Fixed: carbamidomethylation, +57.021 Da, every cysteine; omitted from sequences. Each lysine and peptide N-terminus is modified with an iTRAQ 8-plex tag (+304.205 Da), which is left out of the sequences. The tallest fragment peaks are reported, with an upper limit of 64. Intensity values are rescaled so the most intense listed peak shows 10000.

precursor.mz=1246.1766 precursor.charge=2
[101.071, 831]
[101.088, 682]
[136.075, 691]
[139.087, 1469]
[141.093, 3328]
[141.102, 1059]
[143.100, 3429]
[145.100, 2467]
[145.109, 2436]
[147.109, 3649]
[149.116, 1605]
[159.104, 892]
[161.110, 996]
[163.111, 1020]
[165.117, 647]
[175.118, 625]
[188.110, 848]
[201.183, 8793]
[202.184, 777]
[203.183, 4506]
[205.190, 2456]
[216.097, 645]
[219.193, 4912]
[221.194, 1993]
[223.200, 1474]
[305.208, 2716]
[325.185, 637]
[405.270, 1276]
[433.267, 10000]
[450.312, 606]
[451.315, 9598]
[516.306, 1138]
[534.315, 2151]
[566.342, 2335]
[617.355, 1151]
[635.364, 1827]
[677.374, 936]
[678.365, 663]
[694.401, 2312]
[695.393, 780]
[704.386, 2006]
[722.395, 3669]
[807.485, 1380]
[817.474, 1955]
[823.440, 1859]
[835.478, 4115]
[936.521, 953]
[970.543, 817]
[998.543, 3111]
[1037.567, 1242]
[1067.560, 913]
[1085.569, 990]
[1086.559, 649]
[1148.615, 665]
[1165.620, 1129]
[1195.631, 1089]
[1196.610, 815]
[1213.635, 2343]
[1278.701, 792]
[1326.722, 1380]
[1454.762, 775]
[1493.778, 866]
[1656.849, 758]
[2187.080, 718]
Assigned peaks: y1 at 451.315 | y2 at 566.342 | y3 at 694.401 | y4 at 823.440 | y5 at 936.521 | y6 at 1037.567 | y7 at 1165.620 | y8 at 1278.701 | y10 at 1493.778 | y11 at 1656.849 | b1 at 433.267 | b2 at 534.315 | b3 at 635.364 | b4 at 722.395 | b5 at 835.478 | b6 at 998.543 | b7 at 1085.569 | b8 at 1213.635 | b9 at 1326.722 | b10 at 1454.762 | y3-NH3 at 677.374 | y7-NH3 at 1148.615 | b2-H2O at 516.306 | b3-H2O at 617.355 | b4-H2O at 704.386 | b5-H2O at 817.474 | b7-H2O at 1067.560 | b8-H2O at 1195.631 | b8-NH3 at 1196.610 | a1 at 405.270 | a5 at 807.485 | a6 at 970.543 | int SQ at 216.097 | imm(Q) at 101.071 | imm(Y) at 136.075 | intact tag at 305.208
Sequence: QTTSLYSQIQTLEQDK (prob. 0.99)
Formula: C94[13C]14H179N27[15N]2O37 | Theoretical neutral mass: 2490.3427 Da | Backbone bonds with an ion: 15 of 15 | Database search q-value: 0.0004 | Protein match: BRCT domain-containing protein (MAE_39950, B0JQU8) | Organism: Microcystis aeruginosa | Order not shown by the fragments: none

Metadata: Material from Microcystis aeruginosa was analysed. Sample conditions: strain: FACHB-905; material: cells; medium: BG-11 with varied phosphorus; time: 7 days; mixed conditions: phosphorus 5.4 mg/L (2 replicates), 0.054 mg/L (3 replicates), 0 mg/L (3 replicates); fraction: SCX fraction 5. Peptides were produced with trypsin as the protease. Instrument: Q Exactive HF, HCD.